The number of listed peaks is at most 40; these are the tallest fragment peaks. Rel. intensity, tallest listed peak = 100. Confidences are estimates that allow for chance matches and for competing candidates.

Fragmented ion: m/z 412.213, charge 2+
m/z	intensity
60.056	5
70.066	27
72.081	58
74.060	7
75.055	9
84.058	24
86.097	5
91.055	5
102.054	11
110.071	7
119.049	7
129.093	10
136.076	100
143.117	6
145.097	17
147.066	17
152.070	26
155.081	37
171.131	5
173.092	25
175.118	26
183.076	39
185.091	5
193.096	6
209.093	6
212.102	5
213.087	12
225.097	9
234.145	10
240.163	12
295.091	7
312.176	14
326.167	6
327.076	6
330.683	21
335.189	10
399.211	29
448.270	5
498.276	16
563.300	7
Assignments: y2 = 234.145; y3 = 335.189; y4 = 448.270; y5 = 563.300; y6++ = 330.683; internal PDL = 326.167; P immonium = 70.066; T immonium = 74.060; L/I immonium = 86.097; Y immonium = 136.076
Match: YPDLTSK
Match confidence: firm, 98%
Mods: none
Intensity explained: 30%
Organism: Streptococcus pneumoniae
Neutral mass: 822.411 Da
Stretches of unproven order: S6-K7

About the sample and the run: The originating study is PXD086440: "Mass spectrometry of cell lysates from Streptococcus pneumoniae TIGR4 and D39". Species listed for the study: Streptococcus pneumoniae TIGR4 and Streptococcus pneumoniae D39. Sample conditions: strain: D39; genotype: wild type; material: cell lysate; extract: size-exclusion fractions 4-5, >10 kDa, SDS-PAGE band. Digestion protease: trypsin. Data were collected on Q Exactive HF.